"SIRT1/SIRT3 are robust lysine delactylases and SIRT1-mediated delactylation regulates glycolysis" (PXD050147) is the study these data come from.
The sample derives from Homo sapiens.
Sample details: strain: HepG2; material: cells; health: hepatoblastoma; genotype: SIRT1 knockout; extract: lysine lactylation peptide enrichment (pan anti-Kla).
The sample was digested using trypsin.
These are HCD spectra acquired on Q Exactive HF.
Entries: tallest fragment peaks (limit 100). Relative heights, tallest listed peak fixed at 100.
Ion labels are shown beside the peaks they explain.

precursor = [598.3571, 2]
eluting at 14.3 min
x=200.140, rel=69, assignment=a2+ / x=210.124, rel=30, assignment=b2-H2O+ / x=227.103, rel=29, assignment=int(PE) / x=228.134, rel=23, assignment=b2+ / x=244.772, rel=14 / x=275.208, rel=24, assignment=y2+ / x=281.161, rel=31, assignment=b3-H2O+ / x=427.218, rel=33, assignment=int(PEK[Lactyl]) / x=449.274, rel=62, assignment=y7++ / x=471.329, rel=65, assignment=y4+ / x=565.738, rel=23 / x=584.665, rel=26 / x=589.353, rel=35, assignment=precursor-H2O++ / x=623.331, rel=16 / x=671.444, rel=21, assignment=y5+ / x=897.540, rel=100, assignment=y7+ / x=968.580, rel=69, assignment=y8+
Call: QVAPEK[Lactyl]PVKK
Certainty: 90%
Mods: lactylation on K6
Calculated mass: 1194.6972 Da
Precursor mass error: +2.0 ppm
Intensity explained: 88%
Bond coverage: 5 of 9
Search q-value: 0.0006
From protein: Activated RNA polymerase II transcriptional coactivator p15 (SUB1, P53999)
Organism: Homo sapiens